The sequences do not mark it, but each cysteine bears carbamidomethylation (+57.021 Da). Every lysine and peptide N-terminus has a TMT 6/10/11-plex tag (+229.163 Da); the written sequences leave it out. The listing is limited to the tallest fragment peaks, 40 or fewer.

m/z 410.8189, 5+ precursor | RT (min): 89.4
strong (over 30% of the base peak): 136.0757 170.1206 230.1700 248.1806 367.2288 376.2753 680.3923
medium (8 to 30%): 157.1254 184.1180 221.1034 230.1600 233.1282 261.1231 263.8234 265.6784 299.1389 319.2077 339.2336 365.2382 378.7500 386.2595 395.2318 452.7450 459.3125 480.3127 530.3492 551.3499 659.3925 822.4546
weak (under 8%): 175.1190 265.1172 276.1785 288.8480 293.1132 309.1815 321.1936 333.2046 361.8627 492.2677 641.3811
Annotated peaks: 136.0757 is imm(Y) | 184.1180 is b1(2+) | 230.1700 is cleaved tag | 276.1785 is b3(2+) | 339.2336 is a1 | 367.2288 is b1 | 376.2753 is y1 | 452.7450 is b6(2+) | 459.3125 is y2-CH4SO | 480.3127 is b2 | 492.2677 is b7-H2O(2+) | 530.3492 is y3-CH4SO | 551.3499 is b3 | 659.3925 is y4-CH4SO | 680.3923 is b4 | 822.4546 is y5-CH4SO
Rank 1: HLAEHSPYYEAM[Oxidation]K (moderate, 80%); HLAEHSP[Oxidation]YYEAMK (very low, 5%)
Source protein: Heat shock protein 75 kDa, mitochondrial (TRAP1, Q12931) | Taxon: Homo sapiens

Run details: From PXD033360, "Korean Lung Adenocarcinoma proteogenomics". Sample organism: Homo sapiens. Enzymatic digestion was performed using trypsin. Data were collected with HCD fragmentation on Q Exactive.